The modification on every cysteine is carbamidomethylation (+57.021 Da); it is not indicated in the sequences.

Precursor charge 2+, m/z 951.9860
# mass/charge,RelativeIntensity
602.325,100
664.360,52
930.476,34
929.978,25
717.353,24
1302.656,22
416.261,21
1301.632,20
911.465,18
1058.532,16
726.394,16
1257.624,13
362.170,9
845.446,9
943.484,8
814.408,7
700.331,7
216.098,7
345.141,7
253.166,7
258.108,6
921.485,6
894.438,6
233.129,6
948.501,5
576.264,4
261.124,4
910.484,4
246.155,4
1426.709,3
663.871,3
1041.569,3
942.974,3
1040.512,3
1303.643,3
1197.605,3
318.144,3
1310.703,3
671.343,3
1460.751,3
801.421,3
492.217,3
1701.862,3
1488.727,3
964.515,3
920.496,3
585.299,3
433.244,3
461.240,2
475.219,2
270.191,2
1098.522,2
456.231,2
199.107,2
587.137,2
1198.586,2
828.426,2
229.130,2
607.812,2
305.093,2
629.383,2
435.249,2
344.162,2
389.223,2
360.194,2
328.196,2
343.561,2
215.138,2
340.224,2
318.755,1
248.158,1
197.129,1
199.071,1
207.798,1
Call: TPYVDLRFPPN(deam)GEAVAR
Certainty: 99%
Modified residues: deamidation on N11 | Error: -3.2 ppm | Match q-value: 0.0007 | Neutral mass: 1901.957 Da | Residues the ladder does not order: T1-P2, G12-E13, A14-V15, A16-R17
Matched peaks: 246.155 -> y2; 416.261 -> y4; 602.325 -> y6; 717.353 -> y7; 814.408 -> y8; 911.465 -> y9; 456.231 -> y9(2+); 1058.532 -> y10; 607.812 -> y11(2+); 664.360 -> y12(2+); 199.107 -> b2; 362.170 -> b3; 461.240 -> b4; 576.264 -> b5; 845.446 -> b7; 1301.632 -> b11; 229.130 -> y2-NH3; 328.196 -> y3-NH3; 585.299 -> y6-NH3; 700.331 -> y7-NH3; 894.438 -> y9-NH3; 1040.512 -> y10-H2O; 1197.605 -> y11-NH3; 1310.703 -> y12-NH3; 344.162 -> b3-H2O; 671.343 -> b6-H2O; 828.426 -> b7-NH3; 433.244 -> a4; 942.974 -> precursor-H2O(2+); 943.484 -> precursor-NH3(2+); 233.129 -> internal-PY-CO; 258.108 -> internal-GEA; 261.124 -> internal-PY; 270.191 -> internal-LR; 360.194 -> internal-PYV; 475.219 -> internal-PYVD

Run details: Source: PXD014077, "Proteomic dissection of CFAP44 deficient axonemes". Organism of origin: Leishmania mexicana MHOM/GT/2001/U1103. Recorded for this sample: strain: MHOM/GT/2001/U1103 Cas9 T7; material: flagellar skeletons (axonemes) of promastigotes; genotype: parental (Cas9 T7); extract: detergent- and salt-insoluble flagellar skeleton fraction. The protease here was trypsin. Instrument = Q Exactive; fragmentation = HCD.